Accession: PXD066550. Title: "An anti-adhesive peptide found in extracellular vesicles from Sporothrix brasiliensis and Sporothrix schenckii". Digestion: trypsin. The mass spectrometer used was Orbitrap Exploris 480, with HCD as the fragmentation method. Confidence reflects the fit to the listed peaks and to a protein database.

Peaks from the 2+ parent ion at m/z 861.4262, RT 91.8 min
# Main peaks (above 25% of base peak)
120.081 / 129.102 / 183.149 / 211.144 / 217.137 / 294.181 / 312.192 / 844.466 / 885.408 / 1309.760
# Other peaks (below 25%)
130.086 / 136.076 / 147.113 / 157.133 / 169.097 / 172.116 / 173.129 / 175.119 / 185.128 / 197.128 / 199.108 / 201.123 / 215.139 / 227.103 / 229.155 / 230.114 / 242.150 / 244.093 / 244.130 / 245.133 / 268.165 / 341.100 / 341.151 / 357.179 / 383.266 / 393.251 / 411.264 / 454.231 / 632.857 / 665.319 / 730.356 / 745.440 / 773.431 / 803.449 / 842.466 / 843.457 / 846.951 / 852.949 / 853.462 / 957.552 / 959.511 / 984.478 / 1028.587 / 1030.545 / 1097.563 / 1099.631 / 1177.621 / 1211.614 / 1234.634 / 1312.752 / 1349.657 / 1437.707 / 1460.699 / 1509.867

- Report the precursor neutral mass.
  The expression (m/z − 1.00728) × 2 evaluates to 1720.838 Da.

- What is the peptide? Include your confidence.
  MLQDGFADELNEIVK (firm, 99%)

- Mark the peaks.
  120.081 (imm F); 129.102 (y1-H2O); 130.086 (y1-NH3); 147.113 (y1); 217.137 (a2); 229.155 (y2-NH3); 245.133 (b2); 357.179 (internal-LQD); 730.356 (y13-H2O²⁺); 844.466 (y7); 959.511 (y8); 1030.545 (y9); 1177.621 (y10); 1234.634 (y11); 1349.657 (y12); 1460.699 (y13-NH3)

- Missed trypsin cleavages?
  No site was missed.